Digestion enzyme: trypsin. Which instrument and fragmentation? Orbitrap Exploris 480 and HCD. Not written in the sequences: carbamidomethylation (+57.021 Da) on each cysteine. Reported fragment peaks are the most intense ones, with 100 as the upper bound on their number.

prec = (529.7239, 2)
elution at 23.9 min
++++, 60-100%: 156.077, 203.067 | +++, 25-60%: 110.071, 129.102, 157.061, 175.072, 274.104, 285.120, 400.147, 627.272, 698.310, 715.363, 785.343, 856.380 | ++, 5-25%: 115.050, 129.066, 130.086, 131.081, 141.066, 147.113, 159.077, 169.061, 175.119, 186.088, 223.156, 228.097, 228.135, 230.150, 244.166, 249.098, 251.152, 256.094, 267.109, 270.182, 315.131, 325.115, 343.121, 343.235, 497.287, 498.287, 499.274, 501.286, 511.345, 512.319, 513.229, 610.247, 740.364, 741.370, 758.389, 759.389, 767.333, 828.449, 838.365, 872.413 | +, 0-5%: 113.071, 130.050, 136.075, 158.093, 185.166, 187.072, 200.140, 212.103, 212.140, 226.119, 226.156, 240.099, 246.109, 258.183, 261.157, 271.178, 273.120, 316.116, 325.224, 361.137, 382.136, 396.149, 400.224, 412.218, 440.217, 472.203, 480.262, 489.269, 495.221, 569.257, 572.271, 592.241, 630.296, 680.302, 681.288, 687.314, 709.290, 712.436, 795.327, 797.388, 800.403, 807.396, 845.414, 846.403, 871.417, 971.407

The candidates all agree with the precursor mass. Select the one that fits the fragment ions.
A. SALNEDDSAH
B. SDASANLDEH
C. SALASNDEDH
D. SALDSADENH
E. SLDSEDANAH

B - SDASANLDEH.

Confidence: very high
Matched peaks: 110.07 (Imm-H), 131.08 (internal AS-CO), 141.07 (internal AS-H2O), 156.08 (y1+), 158.09 (internal AN-CO), 159.08 (internal AS), 175.07 (a2+), 186.09 (internal AN), 187.07 (internal DA), 200.14 (internal NL-CO), 203.07 (b2+), 228.14 (internal NL), 246.11 (a3+), 256.09 (b3-H2O+), 267.11 (y2-H2O+), 273.12 (internal SAN), 274.10 (b3+), 285.12 (y2+), 343.12 (b4-H2O+), 361.14 (b4+), 382.14 (y3-H2O+), 400.15 (y3+), 472.20 (internal NLDE), 495.22 (y4-H2O+), 513.23 (y4+), 610.25 (y5-NH3+), 627.27 (y5+), 680.30 (y6-H2O+), 681.29 (y6-NH3+), 698.31 (y6+), 767.33 (y7-H2O+), 785.34 (y7+), 838.37 (y8-H2O+), 856.38 (y8+), 971.41 (y9+)